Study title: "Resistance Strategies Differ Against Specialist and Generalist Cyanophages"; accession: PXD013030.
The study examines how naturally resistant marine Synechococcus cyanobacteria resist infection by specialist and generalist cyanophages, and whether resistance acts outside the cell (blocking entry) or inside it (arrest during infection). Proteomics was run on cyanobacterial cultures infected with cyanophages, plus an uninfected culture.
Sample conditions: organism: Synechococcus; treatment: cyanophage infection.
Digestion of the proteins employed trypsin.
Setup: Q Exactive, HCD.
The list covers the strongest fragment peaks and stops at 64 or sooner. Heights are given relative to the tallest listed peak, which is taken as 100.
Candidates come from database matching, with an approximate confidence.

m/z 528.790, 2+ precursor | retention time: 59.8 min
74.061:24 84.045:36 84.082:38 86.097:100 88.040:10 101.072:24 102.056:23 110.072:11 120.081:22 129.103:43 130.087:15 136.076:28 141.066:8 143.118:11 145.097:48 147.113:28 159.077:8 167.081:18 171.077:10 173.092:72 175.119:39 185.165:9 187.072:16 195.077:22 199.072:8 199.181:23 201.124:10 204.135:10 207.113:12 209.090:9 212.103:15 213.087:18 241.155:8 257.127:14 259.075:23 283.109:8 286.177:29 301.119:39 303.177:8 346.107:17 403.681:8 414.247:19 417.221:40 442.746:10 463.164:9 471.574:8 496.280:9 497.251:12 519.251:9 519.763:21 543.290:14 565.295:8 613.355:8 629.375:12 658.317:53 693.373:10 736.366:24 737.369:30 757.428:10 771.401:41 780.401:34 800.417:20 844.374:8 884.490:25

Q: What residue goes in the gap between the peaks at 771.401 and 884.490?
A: Taking the difference yields 113.089, in agreement with leucine or isoleucine (L/I), residue mass 113.084.

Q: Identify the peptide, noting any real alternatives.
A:
* TALIDTSHAK: 99%

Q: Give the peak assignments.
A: 74.061 [a1], 84.082 [imm(K-NH3)], 86.097 [imm(L/I)], 88.040 [imm(D)], 110.072 [imm(H)], 129.103 [y1-H2O], 130.087 [y1-NH3], 145.097 [a2], 147.113 [y1], 173.092 [b2], 201.124 [y2-NH3], 286.177 [b3], 442.746 [y8^2], 496.280 [b5-H2O], 543.290 [y5], 658.317 [y6], 771.401 [y7], 884.490 [y8]

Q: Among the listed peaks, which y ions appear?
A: y1, y5, y6, y7 and y8.

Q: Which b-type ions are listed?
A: b2 and b3.

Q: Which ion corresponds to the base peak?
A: The ion observed at m/z 86.097 is imm(L/I). It represents the immonium ion of leucine or isoleucine.